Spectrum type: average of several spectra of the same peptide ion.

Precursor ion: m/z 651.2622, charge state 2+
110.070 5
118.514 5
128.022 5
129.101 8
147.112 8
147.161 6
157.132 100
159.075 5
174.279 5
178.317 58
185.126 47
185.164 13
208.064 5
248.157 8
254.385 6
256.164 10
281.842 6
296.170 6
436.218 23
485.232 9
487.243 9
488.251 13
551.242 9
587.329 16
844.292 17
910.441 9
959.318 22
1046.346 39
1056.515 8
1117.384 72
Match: AIASDC[Cysteinyl]ADGMTK
Conf.: 99%
Competing matches: none found
PTMs: cysteinylation on C6 | Calculated monoisotopic mass: 1300.5098 Da | Matched intensity: 66% | Order not fixed by the main ion series: A1-I2, C6-A7, G9-M10
Matched peaks:
- y1-H2O, 129.10
- y1, 147.11
- a2, 157.13
- internal AS, 159.08
- b2, 185.13
- y2, 248.16
- b3, 256.16
- y4, 436.22
- y5, 551.24
- y7, 844.29
- y8, 959.32
- y9, 1046.35
- y10, 1117.38

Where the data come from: Derived from Escherichia coli. The fragmentation method was HCD.